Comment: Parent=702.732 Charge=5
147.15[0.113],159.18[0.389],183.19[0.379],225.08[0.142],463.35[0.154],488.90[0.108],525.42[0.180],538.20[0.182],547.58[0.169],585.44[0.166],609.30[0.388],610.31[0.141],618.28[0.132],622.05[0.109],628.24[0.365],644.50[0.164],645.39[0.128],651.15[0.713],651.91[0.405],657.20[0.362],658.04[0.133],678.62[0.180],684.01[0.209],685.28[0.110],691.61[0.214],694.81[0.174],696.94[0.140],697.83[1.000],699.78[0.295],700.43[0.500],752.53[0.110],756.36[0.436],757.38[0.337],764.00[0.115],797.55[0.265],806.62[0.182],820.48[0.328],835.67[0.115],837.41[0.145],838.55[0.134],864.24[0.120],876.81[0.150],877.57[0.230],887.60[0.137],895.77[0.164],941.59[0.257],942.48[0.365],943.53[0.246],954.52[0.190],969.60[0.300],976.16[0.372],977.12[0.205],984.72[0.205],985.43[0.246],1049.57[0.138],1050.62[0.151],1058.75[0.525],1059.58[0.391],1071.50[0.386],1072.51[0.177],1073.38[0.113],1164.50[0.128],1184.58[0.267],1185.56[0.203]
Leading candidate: SHFTDKETGQEHELIESM[Oxidation]PLLEWFANNYK [firm]
Modifications: oxidation on M18; Elemental formula: C157H229N39O51S; Matched intensity: 48%; Order not fixed by the main ion series: S1-H2, F3-E13, P19-L20, N26-Y28
Annotated peaks:
147.15	y1
159.18	imm W
225.08	b2
538.20	y4
547.58	b14³⁺
609.30	y5
610.31	y5 13C
628.24	b16³⁺
657.20	b17³⁺
697.83	y11²⁺
756.36	y6
764.00	b13²⁺
820.48	b14²⁺
876.81	b15²⁺
941.59	b16²⁺
942.48	y7
943.53	y7 13C
976.16	b17-H2O²⁺
985.43	b9-H2O or b17²⁺
1049.57	b18-H2O²⁺
1058.75	b18²⁺
1071.50	y8
1072.51	y8 13C
1184.58	y9
1185.56	y9 13C

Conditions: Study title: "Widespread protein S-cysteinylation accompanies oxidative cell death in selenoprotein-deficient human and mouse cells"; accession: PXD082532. The study covers Homo sapiens and Mus musculus. Experimental condition: extract: in-gel tryptic digest. Protease used: trypsin. For these measurements the instrument was Orbitrap Fusion Lumos and fragmentation was done by HCD. Fragment m/z values are accurate only to about 0.5.